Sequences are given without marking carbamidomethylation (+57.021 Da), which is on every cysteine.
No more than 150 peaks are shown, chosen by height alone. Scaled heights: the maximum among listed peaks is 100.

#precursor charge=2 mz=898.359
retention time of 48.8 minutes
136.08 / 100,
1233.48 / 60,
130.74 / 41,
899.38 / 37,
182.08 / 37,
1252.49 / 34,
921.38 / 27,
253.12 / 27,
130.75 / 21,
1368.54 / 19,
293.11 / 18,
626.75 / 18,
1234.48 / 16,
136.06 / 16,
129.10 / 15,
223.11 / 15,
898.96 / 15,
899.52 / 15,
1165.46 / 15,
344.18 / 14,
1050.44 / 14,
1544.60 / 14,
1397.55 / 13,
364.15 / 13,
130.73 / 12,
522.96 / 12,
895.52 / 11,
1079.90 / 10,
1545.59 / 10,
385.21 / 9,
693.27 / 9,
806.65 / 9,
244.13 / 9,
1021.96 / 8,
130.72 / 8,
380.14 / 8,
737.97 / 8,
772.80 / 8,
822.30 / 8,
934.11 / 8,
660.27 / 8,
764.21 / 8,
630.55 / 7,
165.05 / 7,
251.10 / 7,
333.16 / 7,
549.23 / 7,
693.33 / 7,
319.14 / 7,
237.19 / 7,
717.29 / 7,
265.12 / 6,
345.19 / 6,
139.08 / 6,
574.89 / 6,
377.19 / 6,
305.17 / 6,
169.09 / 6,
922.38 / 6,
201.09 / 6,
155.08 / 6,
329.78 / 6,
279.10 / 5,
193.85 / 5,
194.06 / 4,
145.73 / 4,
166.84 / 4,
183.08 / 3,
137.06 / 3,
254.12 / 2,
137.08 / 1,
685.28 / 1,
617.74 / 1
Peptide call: YDYGHGEVQDSYEAY, 90%
Chemical formula: C80H102N18O30; Monoisotopic mass: 1794.7009 Da; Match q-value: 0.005; Protein: KH domain-containing, RNA-binding, signal transduction-associated protein 1 (KHDRBS1, Q07666); Protein's organism: Homo sapiens; Measured neutral mass: 1794.703 Da; Order not fixed by the main ion series: Y1-D2, Y3-G6, Q9-E13
Annotation:
136.08,immonium Y
1233.48,b11-H2O+
182.08,y1+
921.38,b8+
253.12,y2+
1234.48,b11-H2O+ iso1
364.15,y3-H2O+
693.27,b6+
380.14,int SYE
822.30,b7+
251.10,a2+
922.38,b8+ iso1
279.10,b2+
183.08,y1+ iso1
254.12,y2+ iso1
137.08,immonium Y iso1
617.74,b11-NH3++

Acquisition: Derived from Homo sapiens. The experiment did not involve protease digestion of the sample. Tandem mass spectra were obtained on Q Exactive HF.